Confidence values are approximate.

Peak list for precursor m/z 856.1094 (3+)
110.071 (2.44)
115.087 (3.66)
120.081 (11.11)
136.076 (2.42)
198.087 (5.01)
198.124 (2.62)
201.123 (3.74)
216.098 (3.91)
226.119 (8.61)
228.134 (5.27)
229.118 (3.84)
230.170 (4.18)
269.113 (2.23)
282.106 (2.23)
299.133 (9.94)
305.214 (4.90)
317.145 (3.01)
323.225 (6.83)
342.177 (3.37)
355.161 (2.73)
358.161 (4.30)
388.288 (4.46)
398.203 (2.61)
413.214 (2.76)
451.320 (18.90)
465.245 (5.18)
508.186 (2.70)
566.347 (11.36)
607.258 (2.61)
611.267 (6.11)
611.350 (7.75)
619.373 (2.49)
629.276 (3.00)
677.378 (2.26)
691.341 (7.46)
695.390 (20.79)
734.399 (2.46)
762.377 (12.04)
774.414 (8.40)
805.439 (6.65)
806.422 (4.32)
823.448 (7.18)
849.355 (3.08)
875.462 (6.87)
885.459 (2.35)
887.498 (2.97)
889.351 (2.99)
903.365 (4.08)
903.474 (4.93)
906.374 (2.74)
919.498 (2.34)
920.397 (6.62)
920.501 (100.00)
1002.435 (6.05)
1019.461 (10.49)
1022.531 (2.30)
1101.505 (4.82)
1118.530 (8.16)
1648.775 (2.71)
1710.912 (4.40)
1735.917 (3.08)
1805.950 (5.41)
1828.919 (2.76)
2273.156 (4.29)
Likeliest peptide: INNAC[Carbamidomethyl]FEAVVVTNTIPQEDK[TMTpro]
Reliability: very high
Chemical formula: C105[13C]7H181N27[15N]2O37S
Monoisotopic mass: 2565.3069 Da
Mass error: -0.2 ppm
Matched intensity: 67%
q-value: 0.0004
Residues whose order the peaks leave open: I1-N2, C5-E7, V11-I15
Marked peaks: y5 920.501, y3 695.390, y1 451.320, y2 566.347, imm(F) 120.081, b9 1019.461, internal TNT-H2O 299.133, internal PQ 226.119, b10 1118.530, y4 823.448, y4-H2O 805.439, b8 920.397, b9-NH3 1002.435, b2 228.134, internal TN-H2O 198.087, y5-NH3 903.474, whole tag 305.214, b10-NH3 1101.505, y4-NH3 806.422, b8-NH3 903.365, internal TN 216.098, internal VT 201.123, b3 342.177, b7 849.355, internal TNT 317.145, b4 413.214, internal PQE 355.161, internal AC[Carbamidomethyl]FE 508.186, internal PQ-CO 198.124, y3-H2O 677.378

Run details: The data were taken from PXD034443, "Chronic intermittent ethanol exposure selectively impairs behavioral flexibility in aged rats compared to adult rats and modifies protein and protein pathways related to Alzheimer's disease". This sample is of Rattus norvegicus origin. Sample details: material: hippocampus; time: young adult (8 weeks old at start); tmt mix: ethanol gavage and water gavage rats; fraction: 17. For digestion, trypsin was used. For these measurements the instrument was Q Exactive HF.